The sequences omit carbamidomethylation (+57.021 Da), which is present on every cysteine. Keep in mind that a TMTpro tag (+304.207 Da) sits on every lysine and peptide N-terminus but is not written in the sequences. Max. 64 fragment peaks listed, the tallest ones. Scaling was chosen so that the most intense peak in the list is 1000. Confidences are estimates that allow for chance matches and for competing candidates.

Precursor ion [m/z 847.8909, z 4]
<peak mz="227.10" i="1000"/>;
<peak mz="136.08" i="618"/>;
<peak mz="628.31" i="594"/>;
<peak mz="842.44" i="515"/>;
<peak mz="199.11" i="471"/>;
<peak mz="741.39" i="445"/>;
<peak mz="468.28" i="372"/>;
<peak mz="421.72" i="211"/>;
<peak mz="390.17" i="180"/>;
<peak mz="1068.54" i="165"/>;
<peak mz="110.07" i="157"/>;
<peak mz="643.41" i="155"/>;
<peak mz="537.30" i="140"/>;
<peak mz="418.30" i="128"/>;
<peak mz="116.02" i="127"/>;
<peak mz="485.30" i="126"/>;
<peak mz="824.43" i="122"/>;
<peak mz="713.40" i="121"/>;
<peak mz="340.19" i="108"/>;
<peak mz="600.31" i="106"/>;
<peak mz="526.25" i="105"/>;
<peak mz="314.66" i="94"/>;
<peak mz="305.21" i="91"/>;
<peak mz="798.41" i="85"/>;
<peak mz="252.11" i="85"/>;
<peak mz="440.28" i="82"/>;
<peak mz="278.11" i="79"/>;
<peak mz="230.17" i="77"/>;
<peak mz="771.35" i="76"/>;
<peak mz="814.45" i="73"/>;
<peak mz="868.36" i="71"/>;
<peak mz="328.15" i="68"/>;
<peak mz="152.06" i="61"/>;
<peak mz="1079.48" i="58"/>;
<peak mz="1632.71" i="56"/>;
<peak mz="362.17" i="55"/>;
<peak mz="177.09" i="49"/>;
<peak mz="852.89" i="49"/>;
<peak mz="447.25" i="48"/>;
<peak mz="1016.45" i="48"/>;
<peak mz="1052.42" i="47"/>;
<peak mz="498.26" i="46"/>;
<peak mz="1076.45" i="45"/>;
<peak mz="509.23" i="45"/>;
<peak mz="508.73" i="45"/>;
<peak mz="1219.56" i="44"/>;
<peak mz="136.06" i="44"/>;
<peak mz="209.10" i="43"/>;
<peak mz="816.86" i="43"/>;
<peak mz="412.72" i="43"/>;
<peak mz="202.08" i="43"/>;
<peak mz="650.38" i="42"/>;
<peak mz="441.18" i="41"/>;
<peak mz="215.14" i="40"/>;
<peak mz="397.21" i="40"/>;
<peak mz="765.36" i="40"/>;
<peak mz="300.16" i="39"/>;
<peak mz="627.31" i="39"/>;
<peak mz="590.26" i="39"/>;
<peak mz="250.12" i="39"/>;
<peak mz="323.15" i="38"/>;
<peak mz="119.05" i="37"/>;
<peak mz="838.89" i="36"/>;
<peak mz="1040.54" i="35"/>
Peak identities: {"227.10": "PE internal", "136.08": "Y immonium", "628.31": "b2", "842.44": "b4", "199.11": "TP internal", "741.39": "b3", "468.28": "b1", "390.17": "PEY internal", "1068.54": "b6", "110.07": "H immonium", "824.43": "b4-18", "713.40": "a3", "340.19": "PEL internal", "600.31": "a2", "526.25": "PELGE internal", "305.21": "tag ion", "252.11": "HN internal", "440.28": "a1", "278.11": "NY internal", "814.45": "a4", "868.36": "y7", "328.15": "TPE internal", "1079.48": "y19^2+", "1632.71": "y14", "177.09": "y2", "1076.45": "y9", "209.10": "AH internal", "816.86": "y14^2+", "202.08": "NS internal", "441.18": "NYY internal", "215.14": "LT internal", "397.21": "PELG internal", "300.16": "ELG internal", "250.12": "NY-28 internal", "323.15": "AHN internal", "1040.54": "a6"}
Rank 1: YCLTPEYPELGEPAHNHHAHNYYNSA [90%]
Chemical formula: C145[13C]7H211N39[15N]2O46S | Explained intensity: 75% | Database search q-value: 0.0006 | Protein match: Calponin-1 (CNN1, P51911) | Taxon: Homo sapiens | Order not fixed by the main ion series: P5-E6, P8-E12, P13-H17, H18-A19, H20-N24, S25-A26

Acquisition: Sample species: Homo sapiens. Proteins were subjected to digestion with trypsin. Instrument: Orbitrap Exploris 480, HCD.